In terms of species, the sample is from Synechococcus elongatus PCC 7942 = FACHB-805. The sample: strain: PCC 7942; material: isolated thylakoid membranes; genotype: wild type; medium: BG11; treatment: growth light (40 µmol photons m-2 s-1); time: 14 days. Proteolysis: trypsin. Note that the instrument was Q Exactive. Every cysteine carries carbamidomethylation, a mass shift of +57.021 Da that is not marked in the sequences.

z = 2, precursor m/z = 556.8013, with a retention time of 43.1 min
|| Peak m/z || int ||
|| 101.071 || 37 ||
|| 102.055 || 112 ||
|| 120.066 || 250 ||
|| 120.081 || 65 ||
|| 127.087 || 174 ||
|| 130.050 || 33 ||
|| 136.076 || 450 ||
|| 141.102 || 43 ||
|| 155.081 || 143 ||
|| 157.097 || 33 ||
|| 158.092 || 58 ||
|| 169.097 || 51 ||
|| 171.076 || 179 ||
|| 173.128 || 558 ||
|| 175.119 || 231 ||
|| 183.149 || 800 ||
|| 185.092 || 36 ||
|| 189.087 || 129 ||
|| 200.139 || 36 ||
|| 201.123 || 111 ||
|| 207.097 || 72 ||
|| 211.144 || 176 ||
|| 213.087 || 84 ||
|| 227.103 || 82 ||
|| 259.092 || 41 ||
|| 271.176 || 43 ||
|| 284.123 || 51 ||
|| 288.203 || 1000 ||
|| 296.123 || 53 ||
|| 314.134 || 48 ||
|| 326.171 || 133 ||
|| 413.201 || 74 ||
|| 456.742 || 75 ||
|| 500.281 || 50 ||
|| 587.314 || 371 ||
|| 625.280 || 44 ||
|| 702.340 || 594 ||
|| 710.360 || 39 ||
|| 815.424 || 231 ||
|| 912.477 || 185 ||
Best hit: SLPIDSPDIR [99%]
Modifications: none
Chemical formula: C48H81N13O17
Calculated monoisotopic mass: 1111.5873 Da
Precursor mass error: +0.6 ppm
Backbone bonds with an ion: 7 of 9
Precursor neutral mass: 1111.588 Da
Cleavage: one end was not made by the enzyme
Residues whose order the peaks leave open: S1-L2, P7-D8
Annotation: 157.10 int. SP-CO; 158.09 y1-NH3; 173.13 a2; 175.12 y1; 183.15 int. LP-CO; 185.09 int. SP; 201.12 b2; 211.14 int. LP; 213.09 int. PD; 271.18 y2-NH3; 288.20 y2; 326.17 int. PID; 413.20 int. PIDS; 456.74 y8^2; 500.28 y4; 587.31 y5; 625.28 int. PIDSPD; 702.34 y6; 815.42 y7; 912.48 y8